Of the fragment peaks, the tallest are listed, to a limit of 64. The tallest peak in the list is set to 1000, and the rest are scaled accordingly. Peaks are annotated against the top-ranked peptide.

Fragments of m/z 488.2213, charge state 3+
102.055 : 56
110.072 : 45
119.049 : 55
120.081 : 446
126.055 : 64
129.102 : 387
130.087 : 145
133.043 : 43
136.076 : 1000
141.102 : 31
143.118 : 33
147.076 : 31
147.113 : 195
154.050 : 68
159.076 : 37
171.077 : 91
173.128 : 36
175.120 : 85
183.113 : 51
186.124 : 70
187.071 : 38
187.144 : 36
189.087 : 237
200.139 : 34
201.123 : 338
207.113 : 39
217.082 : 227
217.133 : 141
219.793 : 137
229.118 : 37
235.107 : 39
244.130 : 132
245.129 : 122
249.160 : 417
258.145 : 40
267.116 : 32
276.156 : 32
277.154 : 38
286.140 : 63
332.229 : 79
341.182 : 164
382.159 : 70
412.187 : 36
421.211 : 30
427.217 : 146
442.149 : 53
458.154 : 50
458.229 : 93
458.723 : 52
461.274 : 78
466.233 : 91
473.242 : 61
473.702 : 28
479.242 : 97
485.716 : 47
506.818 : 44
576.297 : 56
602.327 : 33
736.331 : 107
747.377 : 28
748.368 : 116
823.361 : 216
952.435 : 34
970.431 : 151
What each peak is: 147.113 y1 +K; 332.229 y3 +GK; 461.274 y4 +E; 576.297 y5 +D; 736.331 y6 +C[+57.0215]; 823.361 y7 +S; 412.187 y7^2; 970.431 y8 +F; 485.716 y8^2; 277.154 b2 +YI; 129.102 y1-H2O; 130.087 y1-NH3; 249.160 a2; 159.076 EG-CO internal; 173.128 IS-CO internal; 183.113 IS-H2O internal; 186.124 GK internal; 187.071 EG internal; 189.087 SE-CO internal; 201.123 IS internal; 207.113 FS-CO internal; 217.082 SE internal; 235.107 FS internal; 102.055 E immonium; 120.081 F immonium; 133.043 C(cam) immonium; 136.076 Y immonium
Peptide call: YISEFSC[+57.0215]DEGKK
Certainty: very strong, 99%
Modifications: carbamidomethylation on C7
Monoisotopic mass: 1461.6446 Da
Precursor mass error: -1.7 ppm
Intensity explained: 65%
Bond coverage: 8 of 11
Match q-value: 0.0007
From protein: 14-3-3 protein I (14-3-3I, C0H4V6)
Residues: 143-154
Protein's organism: Plasmodium falciparum
Stretches of unproven order: Y1-I2, S3-E4, G10-K11

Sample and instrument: In terms of species, the sample is from Plasmodium falciparum 3D7. enzyme=trypsin. Spectra were recorded on Q Exactive HF using HCD fragmentation.